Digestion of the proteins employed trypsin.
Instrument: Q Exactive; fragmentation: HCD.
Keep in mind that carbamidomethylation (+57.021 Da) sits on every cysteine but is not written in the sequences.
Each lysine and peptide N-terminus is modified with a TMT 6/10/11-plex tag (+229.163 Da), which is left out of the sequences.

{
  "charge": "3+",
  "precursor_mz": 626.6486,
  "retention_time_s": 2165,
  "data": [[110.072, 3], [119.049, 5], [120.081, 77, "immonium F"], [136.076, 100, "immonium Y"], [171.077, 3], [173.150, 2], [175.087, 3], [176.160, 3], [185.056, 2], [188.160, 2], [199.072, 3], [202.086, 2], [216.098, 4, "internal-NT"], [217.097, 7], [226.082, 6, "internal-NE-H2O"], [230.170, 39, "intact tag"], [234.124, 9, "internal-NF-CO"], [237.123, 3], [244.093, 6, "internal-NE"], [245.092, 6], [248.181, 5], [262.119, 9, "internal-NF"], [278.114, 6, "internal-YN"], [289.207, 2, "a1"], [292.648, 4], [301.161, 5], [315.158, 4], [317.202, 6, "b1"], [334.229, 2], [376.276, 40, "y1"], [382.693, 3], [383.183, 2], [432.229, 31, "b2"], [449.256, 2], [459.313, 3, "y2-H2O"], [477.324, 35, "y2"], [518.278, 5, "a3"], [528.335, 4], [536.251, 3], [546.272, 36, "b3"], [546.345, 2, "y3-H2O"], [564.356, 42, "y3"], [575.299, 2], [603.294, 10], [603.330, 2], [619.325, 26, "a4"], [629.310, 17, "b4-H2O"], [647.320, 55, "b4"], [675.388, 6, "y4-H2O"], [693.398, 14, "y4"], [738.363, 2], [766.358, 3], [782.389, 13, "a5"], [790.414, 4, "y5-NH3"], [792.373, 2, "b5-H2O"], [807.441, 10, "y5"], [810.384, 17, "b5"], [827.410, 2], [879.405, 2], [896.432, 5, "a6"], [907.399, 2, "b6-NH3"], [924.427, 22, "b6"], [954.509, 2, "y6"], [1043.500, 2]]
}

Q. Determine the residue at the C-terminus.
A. K = lysine.

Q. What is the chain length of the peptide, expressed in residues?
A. Number of residues: 12.

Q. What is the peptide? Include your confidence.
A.
1. SDNTYNFNESTK: 0.99